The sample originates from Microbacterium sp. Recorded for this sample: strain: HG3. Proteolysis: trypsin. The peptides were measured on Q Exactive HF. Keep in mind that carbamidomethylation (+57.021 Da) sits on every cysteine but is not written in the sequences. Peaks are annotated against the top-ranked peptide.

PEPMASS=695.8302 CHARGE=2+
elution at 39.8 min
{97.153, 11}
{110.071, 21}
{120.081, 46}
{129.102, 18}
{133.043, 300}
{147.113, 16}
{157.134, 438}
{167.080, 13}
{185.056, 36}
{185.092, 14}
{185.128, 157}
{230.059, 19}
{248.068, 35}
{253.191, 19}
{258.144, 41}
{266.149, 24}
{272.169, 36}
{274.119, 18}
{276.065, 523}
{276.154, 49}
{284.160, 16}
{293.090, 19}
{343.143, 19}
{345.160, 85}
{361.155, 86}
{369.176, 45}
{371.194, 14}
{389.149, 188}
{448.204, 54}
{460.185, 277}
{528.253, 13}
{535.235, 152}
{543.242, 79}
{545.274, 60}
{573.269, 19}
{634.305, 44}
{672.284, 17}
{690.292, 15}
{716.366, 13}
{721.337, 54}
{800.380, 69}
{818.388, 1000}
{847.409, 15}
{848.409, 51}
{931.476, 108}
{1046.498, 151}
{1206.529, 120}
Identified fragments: 147.113 y1 +K, 276.154 y2 +E, 448.204 y4 +GD, 535.235 y5 +S, 634.305 y6 +V, 721.337 y7 +S, 818.388 y8 +P, 931.476 y9 +I, 1046.498 y10 +D, 1206.529 y11 +C, 185.128 b2 +AI, 345.160 b3 +C, 460.185 b4 +D, 573.269 b5 +I, 129.102 y1-H2O, 258.144 y2-H2O, 800.380 y8-H2O, 157.134 a2, 545.274 a5, 167.080 internal PS-H2O, 185.092 internal PS, 248.068 internal CD-CO, 266.149 internal PSV-H2O, 276.065 internal CD, 284.160 internal PSV, 371.194 internal PSVS, 389.149 internal ICD, 543.242 internal PSVSGD, 133.043 C(cam) immonium
Peptide call: AICDIPSVSGDEK
Confidence: almost certain
Chemical formula: C57H95N15O23S | Calculated mass: 1389.6446 Da | Explained intensity: 89% | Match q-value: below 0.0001 | Observed mass: 1389.646 Da | Order taken from the database: A1-I2, G10-D11